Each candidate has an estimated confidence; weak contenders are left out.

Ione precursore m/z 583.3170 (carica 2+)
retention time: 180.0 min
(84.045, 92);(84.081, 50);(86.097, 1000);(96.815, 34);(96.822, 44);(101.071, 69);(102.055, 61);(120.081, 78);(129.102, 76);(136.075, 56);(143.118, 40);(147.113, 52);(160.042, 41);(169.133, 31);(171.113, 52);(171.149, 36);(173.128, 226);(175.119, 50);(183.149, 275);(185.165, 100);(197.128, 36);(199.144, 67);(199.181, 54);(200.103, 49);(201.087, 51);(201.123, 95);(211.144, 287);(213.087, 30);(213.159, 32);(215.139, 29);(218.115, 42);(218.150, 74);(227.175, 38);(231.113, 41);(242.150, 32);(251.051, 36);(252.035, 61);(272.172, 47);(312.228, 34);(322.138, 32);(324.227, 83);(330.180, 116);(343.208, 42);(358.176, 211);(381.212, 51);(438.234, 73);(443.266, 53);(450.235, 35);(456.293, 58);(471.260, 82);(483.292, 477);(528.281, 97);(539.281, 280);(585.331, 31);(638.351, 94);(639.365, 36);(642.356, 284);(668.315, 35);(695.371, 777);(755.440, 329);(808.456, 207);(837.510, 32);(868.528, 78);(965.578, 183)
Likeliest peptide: [-17.0265]-QFVIGVTGYAK (99%)
Matched intensity: 54%
Order taken from the database: Q1-V3
Assignments: 147.113 -> y1+, 218.150 -> y2+, 381.212 -> y3+, 438.234 -> y4+, 539.281 -> y5+, 638.351 -> y6+, 695.371 -> y7+, 808.456 -> y8+, 358.176 -> b3+, 471.260 -> b4+, 528.281 -> b5+, 129.102 -> y1-H2O+, 201.123 -> y2-NH3+, 84.045 -> a1+, 231.113 -> a2+, 330.180 -> a3+, 443.266 -> a4+, 143.118 -> internal IG-CO, 171.113 -> internal IG, 185.165 -> internal VI-CO, 213.159 -> internal VI, 322.138 -> internal TGY, 84.081 -> imm. K-NH3, 86.097 -> imm. L/I, 101.071 -> imm. Q, 120.081 -> imm. F, 136.075 -> imm. Y

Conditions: Sample details: organism: Synechococcus; treatment: uninfected. Digestion protease: trypsin. Peptides were fragmented with HCD and the spectra were recorded on Q Exactive.